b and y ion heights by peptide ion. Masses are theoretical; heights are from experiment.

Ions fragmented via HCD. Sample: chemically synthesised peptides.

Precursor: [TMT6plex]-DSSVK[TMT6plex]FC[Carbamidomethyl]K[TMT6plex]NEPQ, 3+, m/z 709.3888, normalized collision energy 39
147.076:47 <y1>
244.129:100 <y2>
345.197:67 <b1>
432.229:18 <b2>
488.297:19 <b5²⁺>
519.261:30 <b3>
561.832:8 <b6²⁺>
618.330:19 <b4>
641.847:6 <b7²⁺>
754.918:3 <y8²⁺>
820.476:7 <b8²⁺>
844.473:4 <y5>
877.497:4 <b9²⁺>
891.485:3 <y11²⁺>
975.588:5 <b5>
1004.503:4 <y6>
1151.572:4 <y7>

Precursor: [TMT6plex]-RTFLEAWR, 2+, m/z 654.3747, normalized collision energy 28
175.119:100 <y1>
361.198:7 <y2>
386.271:23 <b1>
432.235:59 <y3>
438.761:25 <b5²⁺>
474.279:19 <b6²⁺>
561.278:3 <y4>
567.319:23 <b7²⁺>
634.387:4 <b3>
674.362:6 <y5>
747.471:7 <b4>
821.430:12 <y6>
876.514:54 <b5>
922.478:46 <y7>
947.551:28 <b6>
1133.630:45 <b7>

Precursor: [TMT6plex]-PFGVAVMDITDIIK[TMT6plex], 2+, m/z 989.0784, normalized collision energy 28
376.276:100 <y1>
474.291:14 <b2>
489.360:29 <y2>
531.313:14 <b3>
602.444:57 <y3>
630.381:43 <b4>
701.418:43 <b5>
800.487:29 <b6>
931.603:29 <y6>
1046.554:29 <b8>